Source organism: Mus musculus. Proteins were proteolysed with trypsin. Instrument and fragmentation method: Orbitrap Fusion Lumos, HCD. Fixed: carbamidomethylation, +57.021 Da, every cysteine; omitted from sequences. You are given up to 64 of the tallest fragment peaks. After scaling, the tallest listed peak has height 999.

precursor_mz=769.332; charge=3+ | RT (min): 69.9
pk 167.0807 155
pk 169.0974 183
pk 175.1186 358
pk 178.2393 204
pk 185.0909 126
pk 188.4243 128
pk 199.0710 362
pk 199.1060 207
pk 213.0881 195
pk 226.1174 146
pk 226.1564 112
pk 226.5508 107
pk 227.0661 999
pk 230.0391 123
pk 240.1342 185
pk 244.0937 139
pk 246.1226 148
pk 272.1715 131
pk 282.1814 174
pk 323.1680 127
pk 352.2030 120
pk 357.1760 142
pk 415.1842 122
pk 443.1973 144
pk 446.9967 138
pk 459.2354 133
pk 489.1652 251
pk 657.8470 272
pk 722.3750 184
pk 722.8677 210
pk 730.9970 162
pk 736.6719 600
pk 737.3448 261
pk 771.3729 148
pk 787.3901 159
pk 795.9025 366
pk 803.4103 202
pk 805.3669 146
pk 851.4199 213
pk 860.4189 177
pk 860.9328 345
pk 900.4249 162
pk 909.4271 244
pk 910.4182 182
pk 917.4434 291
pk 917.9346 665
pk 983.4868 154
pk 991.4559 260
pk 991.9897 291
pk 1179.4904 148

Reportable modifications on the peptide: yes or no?
Yes: acetylation on the N-terminus and phosphorylation on S1.

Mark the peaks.
175.1186 (y1), 803.4103 (y6), 917.4434 (y7), 657.8470 (y10(2+)), 722.3750 (y11(2+)), 795.9025 (y12(2+)), 860.4189 (y13(2+)), 917.9346 (y14(2+)), 991.4559 (y15(2+)), 900.4249 (y7-NH3), 787.3901 (y12-NH3(2+)), 851.4199 (y13-H2O(2+)), 909.4271 (y14-NH3(2+)), 227.0661 (b2-H3PO4), 489.1652 (b4-H3PO4), 736.6719 (precursor-H3PO4(3+)), 244.0937 (NE internal), 357.1760 (LNE internal)

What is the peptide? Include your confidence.
(+42.01)-S(+79.97)DFDEFERQLNENKQER (near certain)

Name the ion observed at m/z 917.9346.
You are looking at y14(2+) at m/z 917.9346, which corresponds to the last 14 residues (DEFERQLNENKQER), charge 2+.

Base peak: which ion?
mz=227.0661; ion=b2-H3PO4; description=the first 2 residues (SD), charge 1+ after loss of phosphoric acid

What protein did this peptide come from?
Splicing factor U2AF 65 kDa subunit (U2af2, P26369), residues 2 to 18.

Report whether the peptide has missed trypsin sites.
The count is 2, after R8 and K14.